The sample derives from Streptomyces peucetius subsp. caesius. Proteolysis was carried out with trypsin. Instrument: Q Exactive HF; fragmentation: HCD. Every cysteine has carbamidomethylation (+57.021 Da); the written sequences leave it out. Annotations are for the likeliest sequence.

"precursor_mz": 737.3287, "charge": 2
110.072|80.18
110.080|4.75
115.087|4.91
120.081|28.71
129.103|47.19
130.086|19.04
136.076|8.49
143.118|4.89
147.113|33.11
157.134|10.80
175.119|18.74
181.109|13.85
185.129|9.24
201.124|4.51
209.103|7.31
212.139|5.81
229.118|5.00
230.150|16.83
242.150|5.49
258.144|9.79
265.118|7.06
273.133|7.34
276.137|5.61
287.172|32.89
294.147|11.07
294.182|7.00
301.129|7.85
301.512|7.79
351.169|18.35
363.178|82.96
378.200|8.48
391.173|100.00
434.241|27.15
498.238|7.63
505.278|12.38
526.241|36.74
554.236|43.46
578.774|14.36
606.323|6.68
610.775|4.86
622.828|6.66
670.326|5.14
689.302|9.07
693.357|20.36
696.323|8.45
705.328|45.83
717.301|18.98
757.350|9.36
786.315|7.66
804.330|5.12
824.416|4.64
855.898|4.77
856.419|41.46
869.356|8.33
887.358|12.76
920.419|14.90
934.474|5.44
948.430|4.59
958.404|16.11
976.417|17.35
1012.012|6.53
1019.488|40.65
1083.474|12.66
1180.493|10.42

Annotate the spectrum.
immonium H (110.072), immonium F (120.081), y1-H2O (129.103), y1-NH3 (130.086), immonium Y (136.076), y1 (147.113), int(AH-CO) (181.109), int(AH) (209.103), y2-CH4SO (230.150), int(HY-CO) (273.133), y2-H2O (276.137), y3-CH4SO (287.172), y2 (294.147), int(HY) (301.129), y3 (351.169), a4 (363.178), b4 (391.173), y4-CH4SO (434.241), y4 (498.238), y5-CH4SO (505.278), a5 (526.241), b5 (554.236), y10-CH4SO^2 (578.774), y6-CH4SO (606.323), y10^2 (610.775), y6 (670.326), a6 (689.302), y7-CH4SO (693.357), precursor-CH4SO^2 (705.328), b6 (717.301), y7 (757.350), b7-H2O (786.315), b7 (804.330), y8-CH4SO (856.419), y8 (920.419), b9-H2O (958.404), b9 (976.417), y9-CH4SO (1019.488), y9 (1083.474)

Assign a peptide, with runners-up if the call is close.
(pyro)-QAAHYYSTAFGM(ox)K (prob. 99%)

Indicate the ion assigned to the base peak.
Identity of m/z 391.173: b4 - the first 4 residues (QAAH), charge 1+.

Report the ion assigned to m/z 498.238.
m/z: 498.238 | Ion: y4 | Description: the last 4 residues (FGMK), charge 1+

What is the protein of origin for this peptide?
4-hydroxyphenylpyruvate dioxygenase (hppD, A0ABY6I8Q6), residues 35 to 47.

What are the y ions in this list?
y1, y2, y3, y4, y6, y7, y8, y9 and y10.